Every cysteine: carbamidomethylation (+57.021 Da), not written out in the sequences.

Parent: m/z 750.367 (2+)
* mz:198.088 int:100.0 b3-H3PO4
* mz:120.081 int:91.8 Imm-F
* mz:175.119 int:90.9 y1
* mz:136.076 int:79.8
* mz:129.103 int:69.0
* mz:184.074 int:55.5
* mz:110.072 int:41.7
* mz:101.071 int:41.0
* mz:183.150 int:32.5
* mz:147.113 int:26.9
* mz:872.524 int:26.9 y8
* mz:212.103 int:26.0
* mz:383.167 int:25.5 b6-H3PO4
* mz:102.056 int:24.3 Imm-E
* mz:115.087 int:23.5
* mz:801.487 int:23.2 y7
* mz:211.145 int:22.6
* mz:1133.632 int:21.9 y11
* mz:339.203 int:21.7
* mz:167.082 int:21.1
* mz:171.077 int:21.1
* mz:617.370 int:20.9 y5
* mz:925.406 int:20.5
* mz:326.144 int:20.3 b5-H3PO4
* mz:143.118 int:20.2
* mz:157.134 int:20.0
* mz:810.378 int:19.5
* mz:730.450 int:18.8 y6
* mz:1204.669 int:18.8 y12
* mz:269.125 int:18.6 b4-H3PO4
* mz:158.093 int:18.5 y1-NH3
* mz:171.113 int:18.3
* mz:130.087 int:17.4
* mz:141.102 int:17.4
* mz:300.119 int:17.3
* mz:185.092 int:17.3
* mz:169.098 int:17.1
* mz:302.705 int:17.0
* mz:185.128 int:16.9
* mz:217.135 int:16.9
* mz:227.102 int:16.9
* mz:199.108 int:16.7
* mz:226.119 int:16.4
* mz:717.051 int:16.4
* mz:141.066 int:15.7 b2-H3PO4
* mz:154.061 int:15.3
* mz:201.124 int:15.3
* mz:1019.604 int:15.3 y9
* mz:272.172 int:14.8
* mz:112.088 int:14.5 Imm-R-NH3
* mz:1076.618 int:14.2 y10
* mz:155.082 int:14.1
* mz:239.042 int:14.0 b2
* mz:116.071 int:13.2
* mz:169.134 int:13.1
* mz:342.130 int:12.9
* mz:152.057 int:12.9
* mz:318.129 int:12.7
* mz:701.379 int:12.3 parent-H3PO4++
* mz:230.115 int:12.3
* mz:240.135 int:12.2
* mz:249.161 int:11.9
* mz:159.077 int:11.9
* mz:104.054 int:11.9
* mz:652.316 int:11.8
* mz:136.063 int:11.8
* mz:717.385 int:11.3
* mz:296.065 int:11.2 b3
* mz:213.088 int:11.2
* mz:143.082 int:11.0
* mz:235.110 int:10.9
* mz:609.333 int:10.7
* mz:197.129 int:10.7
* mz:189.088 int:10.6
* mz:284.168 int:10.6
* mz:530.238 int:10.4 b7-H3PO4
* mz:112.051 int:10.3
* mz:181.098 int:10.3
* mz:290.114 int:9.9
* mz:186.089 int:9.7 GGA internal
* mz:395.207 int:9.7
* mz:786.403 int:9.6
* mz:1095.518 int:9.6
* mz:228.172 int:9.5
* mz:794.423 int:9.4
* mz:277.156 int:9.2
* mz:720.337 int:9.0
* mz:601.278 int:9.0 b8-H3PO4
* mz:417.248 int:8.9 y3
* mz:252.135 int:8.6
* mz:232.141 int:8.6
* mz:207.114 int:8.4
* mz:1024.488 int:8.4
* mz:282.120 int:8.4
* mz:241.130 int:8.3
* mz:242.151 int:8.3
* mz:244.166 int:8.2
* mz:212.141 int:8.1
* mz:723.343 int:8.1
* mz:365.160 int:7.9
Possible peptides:
#1 T[+79.9663]GGAGGFAALSLLER, probability 0.99
Modifications: phosphorylation on T1
Calculated monoisotopic mass: 1498.7181 Da
Intensity explained: 34%
Backbone bonds with an ion: 11 of 14
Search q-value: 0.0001
Organism: Neurospora crassa
Neutral mass: 1498.719 Da
Order not fixed by the main ion series: T1-G2, S11-L12, L13-E14

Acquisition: Taxon: Neurospora crassa. Digestion: trypsin. Note that the instrument was Q Exactive.